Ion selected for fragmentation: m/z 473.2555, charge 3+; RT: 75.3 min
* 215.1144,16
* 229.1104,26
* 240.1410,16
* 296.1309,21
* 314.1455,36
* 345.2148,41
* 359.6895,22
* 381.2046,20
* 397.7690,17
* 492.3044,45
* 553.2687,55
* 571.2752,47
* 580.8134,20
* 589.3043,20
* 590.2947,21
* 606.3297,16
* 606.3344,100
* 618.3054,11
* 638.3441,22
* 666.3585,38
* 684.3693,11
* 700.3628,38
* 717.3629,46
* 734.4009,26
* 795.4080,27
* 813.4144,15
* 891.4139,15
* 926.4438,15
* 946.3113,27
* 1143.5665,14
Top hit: EKPTDLQNFGLR
Probability: 90%
PTMs: none; Formula: C62H100N18O20; Calculated monoisotopic mass: 1416.7361 Da; Mass error: +6.0 ppm; Share of listed intensity explained: 55%; Cleavages seen: 5 of 11; Observed mass: 1416.745 Da
Fragment assignments: 492.3044 [y4], 553.2687 [b5-H2O], 571.2752 [b5], 580.8134 [y10 2+], 589.3043 [y5-NH3], 606.3344 [y5], 666.3585 [b6-H2O], 684.3693 [b6], 717.3629 [y6-NH3], 734.4009 [y6], 795.4080 [b7-NH3], 926.4438 [b8], 1143.5665 [y10-NH3]

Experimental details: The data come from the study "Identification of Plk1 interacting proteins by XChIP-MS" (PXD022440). Sample origin: Xenopus laevis. Conditions of this sample: material: chromatin immunoprecipitate from sperm nuclei replicated in egg extract; extract: formaldehyde cross-linked chromatin immunoprecipitation, in-gel tryptic digest. The proteins underwent trypsin digestion. Tandem mass spectra were obtained on TripleTOF 4600.